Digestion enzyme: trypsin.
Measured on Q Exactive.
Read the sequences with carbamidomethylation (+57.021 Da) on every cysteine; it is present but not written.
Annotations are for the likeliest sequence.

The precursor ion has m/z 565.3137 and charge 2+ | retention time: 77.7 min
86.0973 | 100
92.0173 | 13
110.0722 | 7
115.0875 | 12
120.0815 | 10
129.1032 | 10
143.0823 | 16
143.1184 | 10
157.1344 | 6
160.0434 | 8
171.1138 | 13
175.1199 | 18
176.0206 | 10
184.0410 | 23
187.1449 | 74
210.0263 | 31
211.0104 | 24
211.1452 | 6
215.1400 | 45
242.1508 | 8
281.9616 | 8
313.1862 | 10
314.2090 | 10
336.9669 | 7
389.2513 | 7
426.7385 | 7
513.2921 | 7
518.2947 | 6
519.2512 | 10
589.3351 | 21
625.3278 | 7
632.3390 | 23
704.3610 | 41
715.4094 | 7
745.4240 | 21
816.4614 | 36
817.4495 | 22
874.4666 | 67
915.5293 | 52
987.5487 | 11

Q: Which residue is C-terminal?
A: R, arginine.

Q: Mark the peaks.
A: {"175.12": "y1 +R", "389.25": "y3 +TL", "518.29": "y4 +E", "589.34": "y5 +A", "704.36": "y6 +D", "817.45": "y7 +L", "874.47": "y8 +G", "987.55": "y9 +L", "143.08": "b2 +AA", "313.19": "b4 +LG", "115.09": "a2", "143.12": "int(LG-CO)", "171.11": "int(LG)", "242.15": "int(ALG)", "86.10": "L/I immonium"}

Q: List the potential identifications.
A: AALGLDAETLR
Chance of being right: 99%
Could also be: none close
Another precursor seems to contribute: TIVAIIQSER [z=2] - b2 215.14, b3 314.21, y4 519.25, y5 632.34, y6 745.42, y7 816.46, y8 915.53